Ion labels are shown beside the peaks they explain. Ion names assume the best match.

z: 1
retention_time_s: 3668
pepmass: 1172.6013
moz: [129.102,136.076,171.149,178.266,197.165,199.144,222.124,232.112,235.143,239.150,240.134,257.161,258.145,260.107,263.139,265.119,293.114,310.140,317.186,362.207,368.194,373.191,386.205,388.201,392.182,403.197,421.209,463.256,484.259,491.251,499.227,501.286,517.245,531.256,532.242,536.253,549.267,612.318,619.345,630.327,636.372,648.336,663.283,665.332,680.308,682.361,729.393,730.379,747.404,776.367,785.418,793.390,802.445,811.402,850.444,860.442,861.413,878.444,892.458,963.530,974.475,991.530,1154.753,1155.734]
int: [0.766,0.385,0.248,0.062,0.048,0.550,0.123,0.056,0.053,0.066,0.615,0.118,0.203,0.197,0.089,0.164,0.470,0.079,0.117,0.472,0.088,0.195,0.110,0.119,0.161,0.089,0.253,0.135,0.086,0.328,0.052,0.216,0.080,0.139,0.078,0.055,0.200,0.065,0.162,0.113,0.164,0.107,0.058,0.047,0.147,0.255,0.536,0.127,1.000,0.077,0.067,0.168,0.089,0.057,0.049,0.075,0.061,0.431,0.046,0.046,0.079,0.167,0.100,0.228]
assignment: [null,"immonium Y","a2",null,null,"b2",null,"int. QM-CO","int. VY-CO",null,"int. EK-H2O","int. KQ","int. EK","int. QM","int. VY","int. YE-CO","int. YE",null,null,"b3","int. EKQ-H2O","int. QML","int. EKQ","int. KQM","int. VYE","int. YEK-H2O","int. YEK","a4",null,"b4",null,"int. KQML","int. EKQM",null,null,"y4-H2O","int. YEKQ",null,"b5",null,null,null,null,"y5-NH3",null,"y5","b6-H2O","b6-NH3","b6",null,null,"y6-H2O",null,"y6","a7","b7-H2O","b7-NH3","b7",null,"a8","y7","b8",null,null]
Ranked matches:
#1 VVYEKQMLY [near certain]
Modifications: none | Calculated monoisotopic mass: 1171.5947 Da | Share of listed intensity explained: 76% | Bond coverage: 7 of 8 | Organism: Homo sapiens | Measured neutral mass: 1171.594 Da

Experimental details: The sample material stems from Homo sapiens. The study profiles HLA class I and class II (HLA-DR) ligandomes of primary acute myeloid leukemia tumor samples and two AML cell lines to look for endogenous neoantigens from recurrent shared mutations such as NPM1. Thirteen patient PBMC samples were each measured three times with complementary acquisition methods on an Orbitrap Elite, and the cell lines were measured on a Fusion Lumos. Sample conditions: clinical group: acute myeloid leukemia; extract: HLA-bound peptides (immunoprecipitation). Digestion: none; peptides measured without protease treatment. Fragmentation: HCD.